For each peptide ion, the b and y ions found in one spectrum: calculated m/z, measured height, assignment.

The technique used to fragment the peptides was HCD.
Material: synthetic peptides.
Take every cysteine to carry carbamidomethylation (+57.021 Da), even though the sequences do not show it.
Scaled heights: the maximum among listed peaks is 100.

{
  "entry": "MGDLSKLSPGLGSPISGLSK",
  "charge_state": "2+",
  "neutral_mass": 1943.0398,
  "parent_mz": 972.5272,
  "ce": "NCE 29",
  "peakList": {"147.113": [3, "y1"], "234.145": [15, "y2"], "304.096": [24, "b3"], "347.229": [3, "y3"], "404.250": [12, "y4"], "417.180": [9, "b4"], "491.282": [21, "y5"], "504.212": [18, "b5"], "632.307": [15, "b6"], "701.419": [26, "y7"], "720.925": [6, "y15(2+)"], "727.390": [24, "b15(2+)"], "745.391": [47, "b7"], "764.441": [9, "y16(2+)"], "788.451": [9, "y8"], "820.983": [9, "y17(2+)"], "832.423": [56, "b8"], "845.473": [18, "y9"], "878.496": [3, "y18(2+)"], "958.557": [6, "y10"], "1015.578": [12, "y11"], "1099.582": [9, "b11"], "1112.631": [100, "y12"], "1199.663": [62, "y13"], "1243.635": [9, "b13"], "1312.747": [29, "y14"], "1453.772": [6, "b15"], "1527.874": [6, "y16"]}
}

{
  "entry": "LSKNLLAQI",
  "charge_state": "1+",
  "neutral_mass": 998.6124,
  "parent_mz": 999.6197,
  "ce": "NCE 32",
  "peakList": {"329.218": [17, "b3"], "443.261": [77, "b4"], "556.345": [100, "b5"], "669.429": [90, "b6"], "740.466": [87, "b7"], "799.504": [27, "y7"], "868.525": [50, "b8"]}
}

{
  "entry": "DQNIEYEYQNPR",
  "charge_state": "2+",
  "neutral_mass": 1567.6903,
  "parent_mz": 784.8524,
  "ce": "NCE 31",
  "peakList": {"175.119": [8, "y1"], "244.093": [58, "b2"], "272.172": [19, "y2"], "358.136": [50, "b3"], "386.215": [14, "y3"], "471.220": [13, "b4"], "514.273": [10, "y4"], "600.262": [5, "b5"], "677.337": [28, "y5"], "806.379": [26, "y6"], "969.442": [62, "y7"], "1098.485": [100, "y8"], "1211.569": [20, "y9"], "1325.612": [23, "y10"]}
}

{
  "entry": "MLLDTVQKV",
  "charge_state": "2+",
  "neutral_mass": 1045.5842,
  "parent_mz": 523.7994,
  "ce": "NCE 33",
  "peakList": {"118.086": [3, "y1"], "245.132": [86, "b2"], "246.181": [45, "y2"], "358.216": [8, "b3"], "374.240": [29, "y3"], "458.279": [1, "y8(2+)"], "473.243": [4, "b4"], "473.308": [10, "y4"], "574.356": [31, "y5"], "673.359": [2, "b6"], "689.383": [53, "y6"], "802.467": [100, "y7"], "915.551": [30, "y8"]}
}

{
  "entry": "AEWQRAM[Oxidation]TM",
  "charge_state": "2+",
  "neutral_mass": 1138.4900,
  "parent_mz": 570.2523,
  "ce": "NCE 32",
  "peakList": {"150.058": [49, "y1"], "201.087": [72, "b2"], "251.106": [65, "y2"], "336.167": [4, "b5(2+)"], "371.685": [3, "b6(2+)"], "387.166": [14, "b3"], "398.141": [4, "y3"], "445.203": [7, "b7(2+)"], "469.179": [3, "y4"], "470.212": [14, "y7(2+)"], "495.727": [3, "b8(2+)"], "515.225": [4, "b4"], "625.280": [59, "y5"], "671.326": [43, "b5"], "742.363": [23, "b6"], "753.338": [88, "y6"], "889.398": [38, "b7"], "939.418": [100, "y7"], "990.446": [7, "b8"], "1068.460": [4, "y8"]}
}

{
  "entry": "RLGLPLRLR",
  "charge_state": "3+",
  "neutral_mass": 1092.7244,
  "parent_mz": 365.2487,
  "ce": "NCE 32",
  "peakList": {"175.119": [42, "y1"], "222.656": [2, "y3(2+)"], "269.179": [3, "b5(2+)"], "270.192": [7, "b2"], "279.198": [2, "y4(2+)"], "288.203": [22, "y2"], "327.214": [72, "b3"], "327.724": [23, "y5(2+)"], "384.266": [8, "y6(2+)"], "403.772": [29, "b7(2+)"], "412.777": [52, "y7(2+)"], "440.298": [100, "b4"], "444.304": [3, "y3"], "460.314": [5, "b8(2+)"], "469.319": [78, "y8(2+)"], "537.351": [2, "b5"], "557.388": [2, "y4"], "650.435": [7, "b6"], "654.441": [11, "y5"], "824.547": [3, "y7"], "937.631": [1, "y8"]}
}

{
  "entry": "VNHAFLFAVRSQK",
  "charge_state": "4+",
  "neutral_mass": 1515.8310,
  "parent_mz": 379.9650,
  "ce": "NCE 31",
  "peakList": {"147.113": [42, "y1"], "279.164": [2, "y7(3+)"], "309.190": [15, "y5(2+)"], "344.709": [70, "y6(2+)"], "351.178": [34, "b3"], "362.203": [15, "y3"], "418.243": [95, "y7(2+)"], "422.215": [42, "b4"], "435.247": [15, "y11(3+)"], "473.261": [9, "y12(3+)"], "474.785": [21, "y8(2+)"], "500.274": [6, "b9(2+)"], "518.305": [27, "y4"], "548.319": [8, "y9(2+)"], "569.283": [44, "b5"], "583.838": [14, "y10(2+)"], "617.373": [56, "y5"], "682.367": [10, "b6"], "688.410": [100, "y6"], "829.436": [2, "b7"], "835.478": [51, "y7"], "948.562": [8, "y8"]}
}

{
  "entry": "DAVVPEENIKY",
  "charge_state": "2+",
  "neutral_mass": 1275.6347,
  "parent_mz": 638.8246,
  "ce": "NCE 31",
  "peakList": {"182.081": [1, "y1"], "187.071": [53, "b2"], "286.140": [100, "b3"], "310.176": [8, "y2"], "385.208": [8, "b4"], "423.260": [2, "y3"], "446.724": [23, "y7(2+)"], "496.258": [3, "y8(2+)"], "537.303": [5, "y4"], "666.346": [6, "y5"], "795.388": [4, "y6"], "892.441": [97, "y7"], "991.509": [23, "y8"], "1090.578": [3, "y9"]}
}

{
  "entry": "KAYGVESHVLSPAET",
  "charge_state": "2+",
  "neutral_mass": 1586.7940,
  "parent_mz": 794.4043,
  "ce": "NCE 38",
  "peakList": {"120.066": [22, "y1"], "200.139": [19, "b2"], "249.108": [15, "y2"], "363.203": [18, "b3"], "417.198": [68, "y4"], "420.224": [5, "b4"], "436.717": [100, "b8(2+)"], "486.251": [30, "b9(2+)"], "504.230": [15, "y5"], "519.293": [15, "b5"], "535.262": [1, "y10(2+)"], "542.793": [10, "b10(2+)"], "586.309": [12, "b11(2+)"], "617.314": [3, "y6"], "634.835": [5, "b12(2+)"], "648.335": [15, "b6"], "670.354": [1, "b13(2+)"], "735.367": [37, "b7"], "853.441": [1, "y8"], "872.426": [58, "b8"], "971.495": [34, "b9"], "1084.579": [16, "b10"], "1171.611": [11, "b11"]}
}